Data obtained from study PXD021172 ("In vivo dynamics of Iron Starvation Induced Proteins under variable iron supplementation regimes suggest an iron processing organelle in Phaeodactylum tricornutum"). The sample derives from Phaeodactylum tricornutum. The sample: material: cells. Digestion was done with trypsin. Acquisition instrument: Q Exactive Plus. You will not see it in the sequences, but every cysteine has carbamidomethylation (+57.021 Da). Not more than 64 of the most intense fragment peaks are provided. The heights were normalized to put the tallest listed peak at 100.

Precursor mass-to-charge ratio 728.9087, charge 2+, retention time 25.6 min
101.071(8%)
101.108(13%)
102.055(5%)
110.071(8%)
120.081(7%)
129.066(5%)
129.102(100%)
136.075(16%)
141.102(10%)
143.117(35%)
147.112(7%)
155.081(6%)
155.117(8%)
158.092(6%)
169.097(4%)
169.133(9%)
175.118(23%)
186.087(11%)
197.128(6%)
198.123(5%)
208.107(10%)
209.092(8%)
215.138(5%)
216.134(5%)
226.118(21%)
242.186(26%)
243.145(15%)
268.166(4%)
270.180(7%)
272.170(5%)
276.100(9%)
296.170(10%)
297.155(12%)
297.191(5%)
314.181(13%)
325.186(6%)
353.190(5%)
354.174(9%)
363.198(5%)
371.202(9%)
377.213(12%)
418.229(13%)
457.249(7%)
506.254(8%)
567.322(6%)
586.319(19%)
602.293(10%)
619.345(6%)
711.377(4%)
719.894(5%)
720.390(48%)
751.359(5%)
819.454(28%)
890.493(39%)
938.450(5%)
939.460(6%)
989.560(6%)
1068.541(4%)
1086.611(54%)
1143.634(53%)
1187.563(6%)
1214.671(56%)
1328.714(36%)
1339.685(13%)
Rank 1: KNAGPVAVTIETTR
Assignment confidence: 99%
Calculated monoisotopic mass: 1455.8045 Da
Matched intensity: 60%
Protein's organism: Phaeodactylum tricornutum
Precursor neutral mass: 1455.803 Da
Peaks accounted for: 1214.67 y12, 1086.61 y10, 1143.63 y11, 720.39 y6, 890.49 y8, 1328.71 y13, 819.45 y7, 175.12 y1, 226.12 b2-NH3, 243.15 b2, 314.18 b3, 101.11 a1, 297.16 b3-NH3, 377.21 y3, 186.09 internal-NA, 296.17 b3-H2O, 354.17 b4-NH3, 371.20 b4, 169.13 internal-PV-CO, 506.25 y4, 101.07 internal-AG-CO, 270.18 internal-VAV, 619.35 y5, 158.09 y1-NH3, 197.13 internal-PV, 325.19 internal-AGPV, 567.32 b6, 155.08 internal-GP, 989.56 y9, 102.06 immonium E, 353.19 b4-H2O, 129.07 internal-AG, 215.14 internal-TI, 268.17 internal-PVA